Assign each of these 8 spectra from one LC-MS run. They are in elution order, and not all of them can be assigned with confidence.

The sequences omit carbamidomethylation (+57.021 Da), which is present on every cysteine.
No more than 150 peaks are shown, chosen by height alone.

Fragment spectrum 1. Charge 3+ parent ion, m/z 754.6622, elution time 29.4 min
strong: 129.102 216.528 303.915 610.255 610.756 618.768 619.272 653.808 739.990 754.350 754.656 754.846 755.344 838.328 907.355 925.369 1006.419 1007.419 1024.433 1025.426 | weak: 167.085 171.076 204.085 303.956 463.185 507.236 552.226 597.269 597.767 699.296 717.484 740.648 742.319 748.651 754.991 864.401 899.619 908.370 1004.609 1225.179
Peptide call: KKHQEDEEDEEEEVSESGK isolated at M+1
P(correct): 0.60
Precursor neutral mass: 2260.965 Da (M+1 peak)
Labelled peaks:
* 129.10 = b(2)^2
* 507.24 = y(5)
* 610.26 = y(11)-H2O^2
* 610.76 = y(11)-H2O^2 13C
* 699.30 = b(11)^2
* 748.65 = p-NH3^3
* 864.40 = y(8)
* 925.37 = y(16)-H2O^2

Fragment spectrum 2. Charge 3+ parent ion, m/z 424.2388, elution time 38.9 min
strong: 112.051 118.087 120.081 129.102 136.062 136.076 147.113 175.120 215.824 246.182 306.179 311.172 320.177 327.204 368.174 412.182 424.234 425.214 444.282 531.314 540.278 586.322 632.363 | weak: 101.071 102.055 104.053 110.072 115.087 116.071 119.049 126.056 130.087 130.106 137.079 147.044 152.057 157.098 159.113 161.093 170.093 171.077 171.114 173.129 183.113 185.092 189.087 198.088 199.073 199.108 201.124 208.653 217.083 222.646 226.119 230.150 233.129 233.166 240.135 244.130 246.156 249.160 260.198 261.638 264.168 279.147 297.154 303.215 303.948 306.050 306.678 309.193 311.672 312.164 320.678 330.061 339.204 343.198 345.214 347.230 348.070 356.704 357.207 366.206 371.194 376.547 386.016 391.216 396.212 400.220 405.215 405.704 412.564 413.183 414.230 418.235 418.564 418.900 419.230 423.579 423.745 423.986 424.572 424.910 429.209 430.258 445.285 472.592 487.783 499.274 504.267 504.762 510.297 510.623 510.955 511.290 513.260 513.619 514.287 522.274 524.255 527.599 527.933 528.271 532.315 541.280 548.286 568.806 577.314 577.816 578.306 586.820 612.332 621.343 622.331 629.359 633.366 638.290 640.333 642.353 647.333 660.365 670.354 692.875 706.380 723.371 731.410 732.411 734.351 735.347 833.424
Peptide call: QS(-18.01)VDKVTSPTKV
P(correct): 0.75
Other possibilities: QSVD(-18.01)KVTSPTKV (prob. 0.10)
The doubt is over which residue is modified.
Precursor neutral mass: 1269.695 Da
Labelled peaks (first sequence):
* 101.07 = a(1)
* 118.09 = y(1)
* 170.09 = a(2)
* 198.09 = b(2)
* 222.65 = y(4)^2
* 246.18 = y(2)
* 261.64 = b(5)-H2O^2
* 279.15 = b(3)-H2O
* 297.15 = b(3)
* 309.19 = PTK-H2O internal
* 311.17 = b(6)-H2O^2
* 311.67 = b(6)-H2O^2 13C
* 320.18 = b(6)^2
* 320.68 = b(6)^2 13C
* 327.20 = PTK internal
* 343.20 = VDK internal
* 347.23 = y(3)
* 405.22 = b(8)-H2O^2
* 405.70 = b(8)-NH3^2
* 412.18 = b(4)
* 413.18 = b(4) 13C
* 418.24 = p-H2O^3
* 418.56 = p-NH3^3
* 418.90 = p-NH3^3 13C
* 444.28 = y(4)
* 445.29 = y(4) 13C
* 487.78 = y(9)^2
* 504.27 = b(10)-H2O^2
* 514.29 = y(5)-NH3
* 531.31 = y(5)
* 532.32 = y(5) 13C
* 540.28 = b(5)
* 541.28 = b(5) 13C
* 568.81 = b(11)-NH3^2
* 577.31 = b(11)^2
* 577.82 = b(11)^2 13C
* 632.36 = y(6)
* 633.37 = y(6) 13C
* 723.37 = b(7)-NH3

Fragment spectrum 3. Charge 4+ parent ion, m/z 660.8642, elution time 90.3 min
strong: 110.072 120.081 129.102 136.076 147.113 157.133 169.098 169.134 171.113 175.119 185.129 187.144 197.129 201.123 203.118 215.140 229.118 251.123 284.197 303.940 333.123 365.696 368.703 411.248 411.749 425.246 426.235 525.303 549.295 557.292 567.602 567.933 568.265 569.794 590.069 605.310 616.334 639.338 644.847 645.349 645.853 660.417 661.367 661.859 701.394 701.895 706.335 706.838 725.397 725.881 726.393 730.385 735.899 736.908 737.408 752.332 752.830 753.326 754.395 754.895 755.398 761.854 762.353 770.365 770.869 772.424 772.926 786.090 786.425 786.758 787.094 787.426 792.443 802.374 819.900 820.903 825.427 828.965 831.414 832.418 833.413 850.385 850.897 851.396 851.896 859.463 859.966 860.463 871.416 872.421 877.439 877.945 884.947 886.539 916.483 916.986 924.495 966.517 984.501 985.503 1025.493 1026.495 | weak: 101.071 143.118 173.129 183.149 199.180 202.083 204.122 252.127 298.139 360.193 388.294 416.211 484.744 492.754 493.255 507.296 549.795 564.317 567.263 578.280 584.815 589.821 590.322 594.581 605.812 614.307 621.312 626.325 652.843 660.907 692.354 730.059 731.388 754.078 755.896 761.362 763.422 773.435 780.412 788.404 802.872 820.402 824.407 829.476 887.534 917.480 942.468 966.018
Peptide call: LGIPAEKVNPLGGAIALGHPLGCTGAR isolated at M+1
P(correct): 0.50
Other possibilities: LGIPAEKVN(+0.98)PLGGAIALGHPLGCTGAR (prob. 0.10)
A deamidated peptide is hard to tell from a heavier isotope of the unmodified one.
Precursor neutral mass: 2639.428 Da (M+1 peak)
Labelled peaks (first sequence):
* 110.07 = imm. H
* 143.12 = a(2)
* 171.11 = b(2)
* 175.12 = y(1)
* 284.20 = b(3)
* 298.14 = PAE internal
* 416.21 = y(8)^2
* 426.24 = PAEK internal
* 484.74 = y(9)^2
* 525.30 = PAEKV internal
* 569.79 = y(11)^2
* 589.82 = y(24)^4
* 590.07 = y(24)^4 13C
* 590.32 = y(24)^4 13C2
* 605.31 = y(12)^2
* 605.81 = y(12)^2 13C
* 652.84 = y(13)-H2O^2
* 725.88 = y(15)^2
* 730.06 = y(22)^3
* 754.40 = y(16)^2
* 754.90 = y(16)^2 13C
* 755.40 = y(16)^2 13C2
* 755.90 = y(16)^2 13C3
* 786.09 = y(24)^3
* 786.43 = y(24)^3 13C
* 786.76 = y(24)^3 13C2
* 787.09 = y(24)^3 13C3
* 831.41 = y(8)
* 832.42 = y(8) 13C
* 859.46 = y(18)^2
* 859.97 = y(18)^2 13C
* 860.46 = y(18)^2 13C2
* 916.48 = y(19)^2
* 916.99 = y(19)^2 13C
* 917.48 = y(19)^2 13C2
* 966.02 = y(20)^2
* 966.52 = y(20)^2 13C
* 1025.49 = y(10)
* 1026.50 = y(10) 13C

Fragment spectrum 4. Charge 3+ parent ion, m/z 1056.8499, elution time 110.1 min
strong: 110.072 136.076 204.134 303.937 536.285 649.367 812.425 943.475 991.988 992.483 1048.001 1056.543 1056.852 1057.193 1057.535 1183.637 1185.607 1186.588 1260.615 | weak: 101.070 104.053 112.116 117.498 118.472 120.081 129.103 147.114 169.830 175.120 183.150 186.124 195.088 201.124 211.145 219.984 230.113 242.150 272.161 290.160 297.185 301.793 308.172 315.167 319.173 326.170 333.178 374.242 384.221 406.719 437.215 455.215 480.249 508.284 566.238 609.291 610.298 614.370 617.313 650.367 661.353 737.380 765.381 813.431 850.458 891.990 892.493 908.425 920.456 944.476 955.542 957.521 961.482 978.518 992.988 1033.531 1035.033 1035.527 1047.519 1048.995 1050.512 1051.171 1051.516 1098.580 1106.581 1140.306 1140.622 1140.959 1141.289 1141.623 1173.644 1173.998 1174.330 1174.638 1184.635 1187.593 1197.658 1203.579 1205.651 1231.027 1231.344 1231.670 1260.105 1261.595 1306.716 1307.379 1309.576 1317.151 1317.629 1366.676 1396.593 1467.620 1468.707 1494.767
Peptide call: HGLEVIYMIEPIDEYCVQQLKEFEGK isolated at M+1
P(correct): 0.85
Calculated mass: 3166.5355 Da; Precursor neutral mass: 3167.528 Da (M+1 peak); Order not fixed by the main ion series: H1-G2, I9-E10, P11-C16
Labelled peaks:
* 101.07 = imm. Q
* 104.05 = imm. M
* 110.07 = imm. H
* 120.08 = imm. F
* 129.10 = y(1)-H2O
* 136.08 = imm. Y
* 147.11 = y(1)
* 183.15 = PI-CO internal
* 186.12 = y(2)-H2O
* 195.09 = b(2)
* 204.13 = y(2)
* 211.15 = PI internal
* 242.15 = QL internal
* 290.16 = b(3)-H2O
* 308.17 = b(3)
* 315.17 = y(3)-H2O
* 326.17 = PID internal
* 333.18 = y(3)
* 406.72 = b(7)^2
* 437.22 = b(4)
* 455.22 = EPID internal
* 480.25 = y(4)
* 536.29 = b(5)
* 609.29 = y(5)
* 610.30 = y(5) 13C
* 649.37 = b(6)
* 650.37 = b(6) 13C
* 737.38 = y(6)
* 812.43 = b(7)
* 813.43 = b(7) 13C
* 850.46 = y(7)
* 943.48 = b(8)
* 944.48 = b(8) 13C
* 961.48 = y(8)-NH3
* 978.52 = y(8)
* 991.99 = y(16)^2
* 992.48 = y(16)^2 13C
* 992.99 = y(16)^2 13C2
* 1048.00 = y(17)-NH3^2
* 1050.51 = p-H2O^3
* 1106.58 = y(9)
* 1185.61 = b(10)
* 1205.65 = y(10)
* 1260.11 = y(20)^2
* 1260.62 = y(20)^2 13C

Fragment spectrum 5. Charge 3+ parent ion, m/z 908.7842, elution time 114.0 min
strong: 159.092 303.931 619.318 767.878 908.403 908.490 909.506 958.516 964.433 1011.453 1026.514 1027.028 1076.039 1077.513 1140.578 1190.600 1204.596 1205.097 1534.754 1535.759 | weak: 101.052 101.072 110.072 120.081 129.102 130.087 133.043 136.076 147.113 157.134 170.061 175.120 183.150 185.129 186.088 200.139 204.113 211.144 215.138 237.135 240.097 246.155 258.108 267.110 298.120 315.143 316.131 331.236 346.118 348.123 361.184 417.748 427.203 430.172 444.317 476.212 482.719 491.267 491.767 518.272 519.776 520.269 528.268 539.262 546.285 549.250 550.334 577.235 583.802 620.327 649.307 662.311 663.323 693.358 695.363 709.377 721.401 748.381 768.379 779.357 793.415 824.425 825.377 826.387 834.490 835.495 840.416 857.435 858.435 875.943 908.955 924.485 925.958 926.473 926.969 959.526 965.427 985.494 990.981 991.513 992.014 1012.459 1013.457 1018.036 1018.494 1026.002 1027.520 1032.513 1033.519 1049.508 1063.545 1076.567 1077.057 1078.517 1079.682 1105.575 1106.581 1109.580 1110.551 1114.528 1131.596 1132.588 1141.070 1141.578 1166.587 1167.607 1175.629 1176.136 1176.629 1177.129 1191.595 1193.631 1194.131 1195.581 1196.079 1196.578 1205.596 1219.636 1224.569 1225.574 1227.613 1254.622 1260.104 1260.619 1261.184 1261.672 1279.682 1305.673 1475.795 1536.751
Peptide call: HEPVGVCGQIIPW(+31.99)NFPLVMQGWK
P(correct): 0.90
Calculated mass: 2723.3352 Da; Precursor error: -1.6 ppm; Precursor neutral mass: 2723.331 Da; Order not fixed by the main ion series: H1-E2, P3-V6, G8-Q9, P12-W13, P16-L17, Q20-W22
Labelled peaks:
* 101.07 = imm. Q
* 110.07 = imm. H
* 120.08 = imm. F
* 129.10 = y(1)-H2O
* 130.09 = y(1)-NH3
* 133.04 = imm. C(cam)
* 147.11 = y(1)
* 159.09 = imm. W
* 267.11 = b(2)
* 346.12 = CGQ internal
* 430.17 = PW(+31.99)N internal
* 482.72 = b(9)^2
* 518.27 = y(4)
* 539.26 = b(10)^2
* 619.32 = b(6)
* 620.33 = b(6) 13C
* 649.31 = y(5)
* 748.38 = y(6)
* 767.88 = y(12)^2
* 768.38 = y(12)^2 13C
* 779.36 = b(7)
* 824.43 = y(13)^2
* 958.52 = y(8)
* 959.53 = y(8) 13C
* 964.43 = b(9)
* 1077.51 = b(10)
* 1078.52 = b(10) 13C
* 1105.58 = y(9)
* 1106.58 = y(9) 13C
* 1190.60 = b(11)
* 1191.60 = b(11) 13C
* 1219.64 = y(10)
* 1534.75 = y(12)
* 1535.76 = y(12) 13C
* 1536.75 = y(12) 13C2

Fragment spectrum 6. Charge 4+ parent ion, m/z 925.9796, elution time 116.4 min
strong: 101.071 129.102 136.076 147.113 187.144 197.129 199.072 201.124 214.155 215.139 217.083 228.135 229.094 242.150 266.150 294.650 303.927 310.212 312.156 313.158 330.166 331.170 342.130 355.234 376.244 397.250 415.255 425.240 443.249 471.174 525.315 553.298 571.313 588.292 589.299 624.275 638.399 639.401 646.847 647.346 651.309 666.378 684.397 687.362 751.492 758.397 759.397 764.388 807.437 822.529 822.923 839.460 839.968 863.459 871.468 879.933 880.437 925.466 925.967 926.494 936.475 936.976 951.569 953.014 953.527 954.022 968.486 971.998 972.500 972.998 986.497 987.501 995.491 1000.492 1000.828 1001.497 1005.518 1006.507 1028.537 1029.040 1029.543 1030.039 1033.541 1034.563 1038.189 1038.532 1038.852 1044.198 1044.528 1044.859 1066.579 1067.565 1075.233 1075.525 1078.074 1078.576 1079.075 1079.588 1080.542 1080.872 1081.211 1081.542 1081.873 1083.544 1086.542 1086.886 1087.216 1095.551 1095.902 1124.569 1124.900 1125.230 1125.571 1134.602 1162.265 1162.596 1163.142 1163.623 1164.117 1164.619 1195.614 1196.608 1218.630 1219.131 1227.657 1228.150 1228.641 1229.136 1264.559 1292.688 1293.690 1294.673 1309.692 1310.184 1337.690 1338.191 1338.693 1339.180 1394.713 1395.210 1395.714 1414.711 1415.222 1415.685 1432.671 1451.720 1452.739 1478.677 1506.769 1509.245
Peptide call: LTLSCEEFIKVMDN(+0.98)LNLPKPQQIDIAVPANMR isolated at M+2
P(correct): 0.55
Other possibilities: LTLSCEEFIKVMDNLN(+0.98)LPKPQQIDIAVPANMR isolated at M+2 (prob. 0.30)
Precursor neutral mass: 3699.889 Da (M+2 peak)
Labelled peaks (first sequence):
* 101.07 = imm. Q
* 187.14 = a(2)
* 197.13 = b(2)-H2O
* 215.14 = b(2)
* 294.65 = y(5)^2
* 310.21 = b(3)-H2O
* 397.25 = b(4)-H2O
* 415.26 = b(4)
* 588.29 = y(5)
* 589.30 = y(5) 13C
* 687.36 = y(6)
* 758.40 = y(7)
* 759.40 = y(7) 13C
* 839.46 = y(15)^2
* 839.97 = y(15)^2 13C
* 871.47 = y(8)
* 953.01 = y(17)^2
* 968.49 = y(9)-H2O
* 986.50 = y(9)
* 987.50 = y(9) 13C
* 1075.53 = b(9)-H2O
* 1095.55 = y(28)^3
* 1124.57 = y(29)^3
* 1124.90 = y(29)^3 13C
* 1125.23 = y(29)^3 13C2
* 1125.57 = y(29)^3 13C3
* 1162.27 = y(30)^3
* 1162.60 = y(30)^3 13C
* 1227.66 = y(11)
* 1294.67 = y(23)-H2O^2
* 1337.69 = y(12)-H2O
* 1338.69 = y(12)-H2O 13C
* 1414.71 = b(24)^2
* 1415.22 = b(24)^2 13C
* 1451.72 = b(12)
* 1452.74 = y(13)
* 1506.77 = b(26)^2

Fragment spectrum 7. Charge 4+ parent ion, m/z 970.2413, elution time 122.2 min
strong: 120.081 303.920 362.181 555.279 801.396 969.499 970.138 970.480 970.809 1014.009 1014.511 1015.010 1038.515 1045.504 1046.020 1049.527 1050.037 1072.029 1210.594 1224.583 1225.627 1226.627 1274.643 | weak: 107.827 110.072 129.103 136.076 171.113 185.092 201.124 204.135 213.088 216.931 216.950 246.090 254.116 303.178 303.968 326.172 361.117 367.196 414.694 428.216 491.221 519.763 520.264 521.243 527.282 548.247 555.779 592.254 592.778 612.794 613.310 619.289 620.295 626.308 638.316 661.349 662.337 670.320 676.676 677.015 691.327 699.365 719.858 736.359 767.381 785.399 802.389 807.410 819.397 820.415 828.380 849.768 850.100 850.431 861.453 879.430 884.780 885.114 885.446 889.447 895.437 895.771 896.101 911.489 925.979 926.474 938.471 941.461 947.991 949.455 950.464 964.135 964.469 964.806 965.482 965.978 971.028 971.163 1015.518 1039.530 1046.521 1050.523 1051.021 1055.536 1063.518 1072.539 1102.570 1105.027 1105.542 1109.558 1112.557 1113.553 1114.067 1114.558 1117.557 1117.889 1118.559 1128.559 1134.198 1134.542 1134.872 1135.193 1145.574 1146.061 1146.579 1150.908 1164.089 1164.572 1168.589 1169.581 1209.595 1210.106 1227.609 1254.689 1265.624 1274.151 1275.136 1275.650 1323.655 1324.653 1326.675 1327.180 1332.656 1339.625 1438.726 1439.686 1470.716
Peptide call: VAEQVGIDKGDIPDLTQAPSSLMETLEQHLNTLEGK isolated at M+1
P(correct): 0.85
Calculated mass: 3875.9463 Da; Precursor neutral mass: 3876.936 Da (M+1 peak); Order not fixed by the main ion series: V1-A2, E3-Q4, G6-D11, P13-L15, P19-L26, E27-Q28, H29-L30, N31-E34, G35-K36
Labelled peaks:
* 110.07 = imm. H
* 129.10 = y(1)-H2O
* 171.11 = b(2)
* 204.14 = y(2)
* 326.17 = DIP internal
* 428.22 = b(4)
* 527.28 = b(5)
* 555.28 = PDLTQ internal
* 661.35 = y(6)
* 767.38 = b(15)-NH3^2
* 884.78 = y(24)^3
* 885.11 = y(24)^3 13C
* 885.45 = y(24)^3 13C2
* 911.49 = y(8)
* 925.98 = b(18)^2
* 926.47 = b(18)^2 13C
* 1014.01 = y(18)^2
* 1014.51 = y(18)^2 13C
* 1015.01 = y(18)^2 13C2
* 1015.52 = y(18)^2 13C3
* 1049.53 = y(19)^2
* 1050.04 = y(19)^2 13C
* 1105.03 = y(20)-NH3^2
* 1109.56 = b(22)-NH3^2
* 1112.56 = b(11)
* 1113.55 = y(20)^2
* 1117.56 = y(31)^3
* 1117.89 = y(31)^3 13C
* 1164.09 = y(21)^2
* 1168.59 = y(10)
* 1225.63 = b(12)
* 1226.63 = b(12) 13C
* 1326.68 = y(24)^2
* 1327.18 = y(24)^2 13C

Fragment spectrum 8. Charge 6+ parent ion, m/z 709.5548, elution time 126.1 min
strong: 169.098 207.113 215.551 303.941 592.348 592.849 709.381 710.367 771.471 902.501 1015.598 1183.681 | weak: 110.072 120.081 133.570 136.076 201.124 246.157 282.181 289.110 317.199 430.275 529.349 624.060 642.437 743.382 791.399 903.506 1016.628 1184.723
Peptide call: LQLALDVEHLGEQIQRM(+15.99)GLQTSDIKSFPALMELVLAAR isolated at M+2
P(correct): 0.55
Precursor neutral mass: 4251.285 Da (M+2 peak)
Labelled peaks:
* 110.07 = imm. H
* 120.08 = imm. F
* 169.10 = PA internal
* 246.16 = y(2)
* 282.18 = PAL internal
* 317.20 = y(3)
* 430.28 = y(4)
* 529.35 = y(5)
* 592.35 = y(11)^2
* 592.85 = y(11)^2 13C
* 642.44 = y(6)
* 771.47 = y(7)
* 902.50 = y(8)
* 903.51 = y(8) 13C
* 1015.60 = y(9)
* 1183.68 = y(11)

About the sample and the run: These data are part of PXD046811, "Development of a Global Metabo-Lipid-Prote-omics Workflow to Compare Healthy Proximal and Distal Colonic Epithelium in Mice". Organism: Mus musculus. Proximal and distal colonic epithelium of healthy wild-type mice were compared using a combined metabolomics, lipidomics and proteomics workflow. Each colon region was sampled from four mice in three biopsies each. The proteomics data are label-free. MTBE/MeOH/NH4Cl extraction; protein pellet lysed in urea, reduced, alkylated, trypsin digested, C18 desalted; nanoLC Q Exactive HF-X, DDA, positive mode. Sample details: genotype: wild type; health: healthy. Proteolysis: trypsin. Instrument: Q Exactive HF-X (fragmentation by HCD).